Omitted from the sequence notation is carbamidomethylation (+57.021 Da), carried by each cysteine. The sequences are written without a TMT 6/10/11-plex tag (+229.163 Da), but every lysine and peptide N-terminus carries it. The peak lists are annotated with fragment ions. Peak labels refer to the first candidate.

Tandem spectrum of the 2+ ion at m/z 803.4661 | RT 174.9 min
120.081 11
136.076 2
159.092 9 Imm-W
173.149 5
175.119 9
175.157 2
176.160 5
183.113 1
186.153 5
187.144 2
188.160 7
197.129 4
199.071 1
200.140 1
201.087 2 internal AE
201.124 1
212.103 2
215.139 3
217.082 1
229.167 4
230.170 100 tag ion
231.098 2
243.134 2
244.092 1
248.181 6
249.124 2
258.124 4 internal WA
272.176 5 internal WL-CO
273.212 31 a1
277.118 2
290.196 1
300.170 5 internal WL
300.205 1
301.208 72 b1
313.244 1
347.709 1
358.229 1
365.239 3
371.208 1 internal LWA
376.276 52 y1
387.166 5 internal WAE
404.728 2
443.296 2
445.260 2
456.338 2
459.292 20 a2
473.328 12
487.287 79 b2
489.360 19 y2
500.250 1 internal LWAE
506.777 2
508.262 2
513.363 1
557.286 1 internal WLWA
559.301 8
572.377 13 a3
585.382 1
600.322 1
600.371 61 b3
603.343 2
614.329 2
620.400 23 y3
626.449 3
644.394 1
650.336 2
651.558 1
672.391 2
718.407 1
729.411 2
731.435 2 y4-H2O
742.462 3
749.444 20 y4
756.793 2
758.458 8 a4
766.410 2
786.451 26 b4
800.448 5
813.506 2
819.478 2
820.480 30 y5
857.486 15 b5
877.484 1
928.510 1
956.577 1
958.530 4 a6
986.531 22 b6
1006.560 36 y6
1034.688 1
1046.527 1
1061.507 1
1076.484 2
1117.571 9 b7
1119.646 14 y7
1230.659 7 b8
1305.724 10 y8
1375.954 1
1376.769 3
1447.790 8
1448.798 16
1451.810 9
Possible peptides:
- AWLWAEMLK | 99%
Mods: only the fixed ones | Error: +1.4 ppm | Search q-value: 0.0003 | From protein: THO complex subunit 6 (THOC6, Q86W42) | Protein positions: 99-107 | Stretches of unproven order: none

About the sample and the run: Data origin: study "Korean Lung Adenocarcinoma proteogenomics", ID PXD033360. The sample was sourced from Homo sapiens. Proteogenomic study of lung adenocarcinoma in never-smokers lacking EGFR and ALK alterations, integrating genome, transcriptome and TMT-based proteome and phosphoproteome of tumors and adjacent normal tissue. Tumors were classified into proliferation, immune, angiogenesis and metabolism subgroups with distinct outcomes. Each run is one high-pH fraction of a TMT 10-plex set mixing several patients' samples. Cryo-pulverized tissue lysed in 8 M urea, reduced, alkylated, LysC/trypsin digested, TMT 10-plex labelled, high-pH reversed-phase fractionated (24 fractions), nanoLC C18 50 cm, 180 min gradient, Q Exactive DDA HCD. Sample details: material: lung tissue; clinical group: never-smoker lung adenocarcinoma without EGFR or ALK alteration; extract: tryptic peptides, high-pH reversed-phase fraction, global proteome; fraction: 6. The digest was prepared with trypsin. Fragmentation by HCD; spectra measured on Q Exactive.